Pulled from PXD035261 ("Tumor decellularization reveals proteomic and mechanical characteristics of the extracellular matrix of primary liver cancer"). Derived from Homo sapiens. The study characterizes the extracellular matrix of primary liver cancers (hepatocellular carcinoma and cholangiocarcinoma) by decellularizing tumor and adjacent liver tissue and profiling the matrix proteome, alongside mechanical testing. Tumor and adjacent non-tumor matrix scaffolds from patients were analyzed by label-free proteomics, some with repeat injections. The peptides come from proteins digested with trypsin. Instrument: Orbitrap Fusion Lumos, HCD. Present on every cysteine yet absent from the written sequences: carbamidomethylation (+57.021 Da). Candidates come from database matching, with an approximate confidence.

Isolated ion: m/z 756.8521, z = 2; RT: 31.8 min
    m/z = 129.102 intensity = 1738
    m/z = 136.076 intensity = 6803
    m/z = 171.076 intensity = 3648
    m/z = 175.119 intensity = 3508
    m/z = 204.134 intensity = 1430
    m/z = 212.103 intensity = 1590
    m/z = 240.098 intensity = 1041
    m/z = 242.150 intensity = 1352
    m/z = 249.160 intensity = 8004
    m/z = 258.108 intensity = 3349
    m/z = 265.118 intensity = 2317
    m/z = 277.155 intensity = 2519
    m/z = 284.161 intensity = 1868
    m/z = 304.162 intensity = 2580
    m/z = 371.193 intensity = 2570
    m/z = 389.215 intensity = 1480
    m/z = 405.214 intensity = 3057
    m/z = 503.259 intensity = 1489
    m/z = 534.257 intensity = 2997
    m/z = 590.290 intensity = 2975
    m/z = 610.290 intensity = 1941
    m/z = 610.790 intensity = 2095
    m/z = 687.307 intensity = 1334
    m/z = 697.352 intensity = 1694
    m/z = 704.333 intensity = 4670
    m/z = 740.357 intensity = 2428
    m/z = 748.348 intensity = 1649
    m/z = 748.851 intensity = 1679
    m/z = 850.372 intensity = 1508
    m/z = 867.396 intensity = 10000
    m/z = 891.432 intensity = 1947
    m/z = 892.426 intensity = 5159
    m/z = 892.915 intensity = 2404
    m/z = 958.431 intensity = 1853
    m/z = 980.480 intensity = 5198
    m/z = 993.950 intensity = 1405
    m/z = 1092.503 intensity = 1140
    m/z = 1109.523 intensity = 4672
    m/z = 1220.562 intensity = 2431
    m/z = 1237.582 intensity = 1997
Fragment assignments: y1-H2O+ at 129.102, imm Y at 136.076, y2+ at 204.134, a2+ at 265.118, y12++ at 610.790, y7+ at 697.352, precursor-NH3++ at 748.348, precursor-NH3++ M+1 at 748.851, y9+ at 891.432
Best match: EYDTLGHSAFTSGK
Reliability: fairly high, 90%
Calculated mass: 1511.6892 Da
Mass error: +0.3 ppm
Intensity explained: 19%
Bond coverage: 4 of 13
Observed mass: 1511.690 Da
Another precursor seems to contribute: YLQEIYNSNNQK [z=2] - b2+ at 277.155, y3+ at 389.215, b3+ at 405.214, y4+ at 503.259, b4+ at 534.257, y5+ at 590.290, y6+ at 704.333, y7+ at 867.396, y8+ at 980.480, y9+ at 1109.523, y10+ at 1237.582